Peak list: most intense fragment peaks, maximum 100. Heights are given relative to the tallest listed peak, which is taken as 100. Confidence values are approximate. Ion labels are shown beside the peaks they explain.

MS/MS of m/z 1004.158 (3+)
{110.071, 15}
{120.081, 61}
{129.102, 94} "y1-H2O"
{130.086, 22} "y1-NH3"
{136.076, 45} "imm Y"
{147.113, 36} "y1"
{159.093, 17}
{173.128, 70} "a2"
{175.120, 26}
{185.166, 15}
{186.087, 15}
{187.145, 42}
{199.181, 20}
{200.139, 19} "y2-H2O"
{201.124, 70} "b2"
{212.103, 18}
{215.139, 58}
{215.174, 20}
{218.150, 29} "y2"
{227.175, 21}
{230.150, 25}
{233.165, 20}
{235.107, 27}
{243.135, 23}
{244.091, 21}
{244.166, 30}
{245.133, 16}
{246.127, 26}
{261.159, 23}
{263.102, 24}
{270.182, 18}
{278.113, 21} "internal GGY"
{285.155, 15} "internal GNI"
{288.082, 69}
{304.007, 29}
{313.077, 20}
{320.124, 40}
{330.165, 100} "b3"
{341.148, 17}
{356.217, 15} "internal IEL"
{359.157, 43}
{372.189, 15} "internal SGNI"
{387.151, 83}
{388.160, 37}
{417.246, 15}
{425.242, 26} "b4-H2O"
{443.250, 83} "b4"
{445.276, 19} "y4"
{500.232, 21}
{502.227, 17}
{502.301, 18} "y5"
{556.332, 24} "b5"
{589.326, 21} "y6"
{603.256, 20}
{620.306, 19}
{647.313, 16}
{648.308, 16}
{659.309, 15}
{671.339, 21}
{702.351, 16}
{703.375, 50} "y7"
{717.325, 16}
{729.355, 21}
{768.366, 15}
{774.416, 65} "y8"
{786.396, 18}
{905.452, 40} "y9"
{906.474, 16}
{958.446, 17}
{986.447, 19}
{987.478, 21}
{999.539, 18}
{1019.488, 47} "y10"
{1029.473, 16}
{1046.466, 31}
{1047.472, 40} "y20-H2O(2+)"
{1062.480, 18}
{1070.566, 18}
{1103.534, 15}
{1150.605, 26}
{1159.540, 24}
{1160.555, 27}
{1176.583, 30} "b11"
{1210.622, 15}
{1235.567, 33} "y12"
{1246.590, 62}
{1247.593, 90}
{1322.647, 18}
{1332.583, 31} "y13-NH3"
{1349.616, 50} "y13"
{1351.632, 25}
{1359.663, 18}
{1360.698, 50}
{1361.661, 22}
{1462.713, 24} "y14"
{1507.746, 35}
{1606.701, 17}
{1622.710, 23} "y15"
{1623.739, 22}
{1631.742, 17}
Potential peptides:
* SIELLSQQGGYLVC[Carbamidomethyl]LNSENMANSGNIAK: 99%
Modifications: carbamidomethylation on C14 | Calculated mass: 3009.4536 Da | Bonds covered: 18 of 27 | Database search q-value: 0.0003 | Residues the ladder does not order: S1-I2, S6-Y11, L12-V13, S17-E18, N25-I26

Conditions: Sample source (organism): Helicobacter cinaedi CCUG 18818 = ATCC BAA-847. The sample: strain: ATCC BAA-847. Protease used: trypsin. Data acquired on Q Exactive HF.